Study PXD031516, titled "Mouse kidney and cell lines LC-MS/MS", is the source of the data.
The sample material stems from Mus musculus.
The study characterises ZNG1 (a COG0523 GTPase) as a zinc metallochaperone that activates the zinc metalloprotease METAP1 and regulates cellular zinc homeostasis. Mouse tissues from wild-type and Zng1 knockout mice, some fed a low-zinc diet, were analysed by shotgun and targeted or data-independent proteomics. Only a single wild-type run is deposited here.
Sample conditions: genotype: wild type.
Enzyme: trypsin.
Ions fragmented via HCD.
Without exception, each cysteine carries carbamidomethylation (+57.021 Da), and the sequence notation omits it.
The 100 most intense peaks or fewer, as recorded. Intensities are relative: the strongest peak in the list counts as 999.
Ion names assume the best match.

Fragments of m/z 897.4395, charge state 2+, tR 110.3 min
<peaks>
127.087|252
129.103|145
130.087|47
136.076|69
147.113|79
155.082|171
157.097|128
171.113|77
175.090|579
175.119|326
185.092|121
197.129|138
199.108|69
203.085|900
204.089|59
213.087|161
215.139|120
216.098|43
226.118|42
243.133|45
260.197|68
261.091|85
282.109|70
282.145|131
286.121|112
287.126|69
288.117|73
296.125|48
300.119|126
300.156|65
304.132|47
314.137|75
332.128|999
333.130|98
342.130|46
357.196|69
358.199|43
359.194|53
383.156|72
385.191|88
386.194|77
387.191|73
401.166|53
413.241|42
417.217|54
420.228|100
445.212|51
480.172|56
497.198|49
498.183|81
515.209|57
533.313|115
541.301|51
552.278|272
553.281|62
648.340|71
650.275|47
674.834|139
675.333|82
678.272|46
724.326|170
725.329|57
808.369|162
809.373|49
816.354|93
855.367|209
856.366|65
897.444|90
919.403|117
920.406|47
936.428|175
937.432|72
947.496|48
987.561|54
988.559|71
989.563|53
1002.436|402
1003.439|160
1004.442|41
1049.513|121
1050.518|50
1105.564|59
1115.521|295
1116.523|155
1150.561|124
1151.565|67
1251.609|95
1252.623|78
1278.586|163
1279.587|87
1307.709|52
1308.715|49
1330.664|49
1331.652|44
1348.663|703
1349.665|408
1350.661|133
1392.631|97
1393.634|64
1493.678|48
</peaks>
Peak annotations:
m/z 129.103: y1-H2O
m/z 130.087: y1-NH3
m/z 147.113: y1
m/z 171.113: PT-CO internal
m/z 175.090: a2
m/z 197.129: TI-H2O internal
m/z 199.108: PT internal
m/z 203.085: b2
m/z 204.089: b2 isotope
m/z 215.139: TI internal
m/z 243.133: EI internal
m/z 260.197: y2
m/z 261.091: ME internal
m/z 282.145: PTT-H2O internal
m/z 300.156: PTT internal
m/z 304.132: a3
m/z 332.128: b3
m/z 333.130: b3 isotope
m/z 413.241: IPTT internal
m/z 417.217: a4
m/z 420.228: y3
m/z 445.212: b4
m/z 533.313: y4
m/z 541.301: PTTIQ internal
m/z 648.340: y5
m/z 674.834: y11++
m/z 675.333: y11++ isotope
m/z 808.369: y6
m/z 809.373: y6 isotope
m/z 919.403: y7-NH3
m/z 920.406: y7-NH3 isotope
m/z 936.428: y7
m/z 937.432: y7 isotope
m/z 1049.513: y8
m/z 1050.518: y8 isotope
m/z 1150.561: y9
m/z 1151.565: y9 isotope
m/z 1251.609: y10
m/z 1252.623: y10 isotope
m/z 1348.663: y11
m/z 1349.665: y11 isotope
m/z 1350.661: y11 2nd isotope
Sequences that fit:
* AMEIPTTIQCDLCLK picked at isotope +1 | very likely, 90%
Mods: only the fixed ones; Monoisotopic mass: 1791.8569 Da; Matched intensity: 54%; Observed mass: 1792.864 Da (M+1 peak); Order taken from the database: A1-M2